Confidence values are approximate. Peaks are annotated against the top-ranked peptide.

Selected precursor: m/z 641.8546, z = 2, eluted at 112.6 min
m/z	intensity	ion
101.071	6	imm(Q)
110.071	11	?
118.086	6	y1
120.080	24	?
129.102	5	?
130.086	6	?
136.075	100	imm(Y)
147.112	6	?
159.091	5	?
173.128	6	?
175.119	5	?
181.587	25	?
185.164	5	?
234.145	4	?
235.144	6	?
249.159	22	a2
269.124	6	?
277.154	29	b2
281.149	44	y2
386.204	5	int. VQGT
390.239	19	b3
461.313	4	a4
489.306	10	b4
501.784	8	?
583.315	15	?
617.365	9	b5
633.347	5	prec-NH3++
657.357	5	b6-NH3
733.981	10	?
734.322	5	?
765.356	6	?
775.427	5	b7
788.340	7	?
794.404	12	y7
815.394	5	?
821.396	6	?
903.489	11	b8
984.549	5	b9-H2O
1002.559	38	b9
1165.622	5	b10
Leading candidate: LYLVQGTQVYV
Confidence in the match: 0.99
Molecular formula: C61H95N13O17; Error: -1.7 ppm; Explained intensity: 66%; Order not shown by the fragments: L1-Y2, G6-T7

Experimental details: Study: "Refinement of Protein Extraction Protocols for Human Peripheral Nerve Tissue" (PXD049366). The sample was obtained from Homo sapiens. Sample conditions: material: sural nerve tissue, fresh frozen; extract: RIPA buffer then 8 M urea, Bullet Blender; dose: 4700 µg tissue. Digestion of the proteins employed trypsin. Instrument and fragmentation method: Orbitrap Eclipse, HCD.